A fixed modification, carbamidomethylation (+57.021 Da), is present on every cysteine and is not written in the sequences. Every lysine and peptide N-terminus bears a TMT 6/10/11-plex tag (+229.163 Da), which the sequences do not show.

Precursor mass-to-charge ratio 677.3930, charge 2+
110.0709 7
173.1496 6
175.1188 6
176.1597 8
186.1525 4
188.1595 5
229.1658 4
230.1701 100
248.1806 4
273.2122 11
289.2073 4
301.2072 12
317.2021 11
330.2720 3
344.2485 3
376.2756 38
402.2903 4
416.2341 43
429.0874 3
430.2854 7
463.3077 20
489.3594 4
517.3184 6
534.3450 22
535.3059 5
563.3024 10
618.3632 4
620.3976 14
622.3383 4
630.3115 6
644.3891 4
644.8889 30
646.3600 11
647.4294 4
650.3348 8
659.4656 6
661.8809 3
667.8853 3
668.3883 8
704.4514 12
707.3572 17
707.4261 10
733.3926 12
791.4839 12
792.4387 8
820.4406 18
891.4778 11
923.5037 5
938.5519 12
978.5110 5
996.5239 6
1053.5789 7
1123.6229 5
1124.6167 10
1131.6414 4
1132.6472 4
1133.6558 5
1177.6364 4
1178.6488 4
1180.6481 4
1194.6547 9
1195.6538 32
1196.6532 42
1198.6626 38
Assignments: 376.2756 [y1 +K]; 463.3077 [y2 +S]; 534.3450 [y3 +A]; 647.4294 [y4 +I]; 704.4514 [y5 +G]; 791.4839 [y6 +S]; 938.5519 [y7 +F]; 1053.5789 [y8 +D]; 301.2072 [b1 +A]; 416.2341 [b2 +D]; 563.3024 [b3 +F]; 650.3348 [b4 +S]; 707.3572 [b5 +G]; 820.4406 [b6 +I]; 891.4778 [b7 +A]; 978.5110 [b8 +S]; 517.3184 [y3-NH3]; 273.2122 [a1]; 535.3059 [a3]; 622.3383 [a4]; 668.3883 [precursor-H2O²⁺]; 230.1701 [intact tag]
Candidates, best first:
* ADFSGIASK - secure, 99%
Modified residues: only the fixed ones
Cleavages seen: 8 of 8
Neutral mass: 1352.771 Da

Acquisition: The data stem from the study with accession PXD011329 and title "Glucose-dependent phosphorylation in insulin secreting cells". This sample is of Rattus norvegicus origin. Protease used: trypsin. The mass spectrometer used for acquisition was LTQ Orbitrap Elite.